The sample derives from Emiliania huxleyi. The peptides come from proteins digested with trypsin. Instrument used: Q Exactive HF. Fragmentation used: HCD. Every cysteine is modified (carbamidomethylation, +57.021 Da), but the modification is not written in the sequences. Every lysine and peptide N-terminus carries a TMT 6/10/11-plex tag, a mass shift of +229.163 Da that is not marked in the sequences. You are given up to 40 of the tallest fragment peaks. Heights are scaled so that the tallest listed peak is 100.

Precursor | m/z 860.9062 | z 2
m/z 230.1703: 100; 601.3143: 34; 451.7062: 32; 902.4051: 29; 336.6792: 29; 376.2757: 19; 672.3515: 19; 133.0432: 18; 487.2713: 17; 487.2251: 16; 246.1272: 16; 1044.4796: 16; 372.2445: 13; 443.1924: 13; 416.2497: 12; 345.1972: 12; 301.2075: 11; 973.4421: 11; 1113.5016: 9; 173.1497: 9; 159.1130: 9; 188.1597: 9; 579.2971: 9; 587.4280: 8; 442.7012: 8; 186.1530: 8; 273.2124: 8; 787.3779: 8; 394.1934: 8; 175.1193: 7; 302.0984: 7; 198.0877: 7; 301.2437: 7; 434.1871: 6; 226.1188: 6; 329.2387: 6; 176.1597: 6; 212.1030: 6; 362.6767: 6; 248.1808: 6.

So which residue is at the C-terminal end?
The residue is alanine (A).

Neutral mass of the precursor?
1719.798 Da, calculated as (m/z − 1.00728) × 2.

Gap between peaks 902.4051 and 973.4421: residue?
Gap 71.0370: alanine (A), residue mass 71.0371.

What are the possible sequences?
AADNADDAACIAGSVA (secure)

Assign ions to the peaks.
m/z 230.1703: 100 cleaved tag; 601.3143: 34 b_4+; 451.7062: 32 ?; 902.4051: 29 b_7+; 336.6792: 29 ?; 376.2757: 19 ?; 672.3515: 19 b_5+; 133.0432: 18 imm. C(cam); 487.2713: 17 b_3+; 487.2251: 16 ?; 246.1272: 16 ?; 1044.4796: 16 b_9+; 372.2445: 13 b_2+; 443.1924: 13 ?; 416.2497: 12 ?; 345.1972: 12 ?; 301.2075: 11 b_1+; 973.4421: 11 b_8+; 1113.5016: 9 ?; 173.1497: 9 ?; 159.1130: 9 ?; 188.1597: 9 ?; 579.2971: 9 ?; 587.4280: 8 ?; 442.7012: 8 ?; 186.1530: 8 ?; 273.2124: 8 a_1+; 787.3779: 8 b_6+; 394.1934: 8 ?; 175.1193: 7 ?; 302.0984: 7 internal ADD; 198.0877: 7 ?; 301.2437: 7 ?; 434.1871: 6 ?; 226.1188: 6 ?; 329.2387: 6 ?; 176.1597: 6 ?; 212.1030: 6 ?; 362.6767: 6 ?; 248.1808: 6 ?.

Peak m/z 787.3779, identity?
The ion b_6+ gives the peak at m/z 787.3779; it corresponds to the first 6 residues (AADNAD), charge 1+.

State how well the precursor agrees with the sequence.
Using the theoretical m/z of 860.9041, one obtains an error of +2.4 ppm.

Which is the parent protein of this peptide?
fructose-bisphosphate aldolase (EMIHUDRAFT_436550, R1E5X1), residues 100 to 115.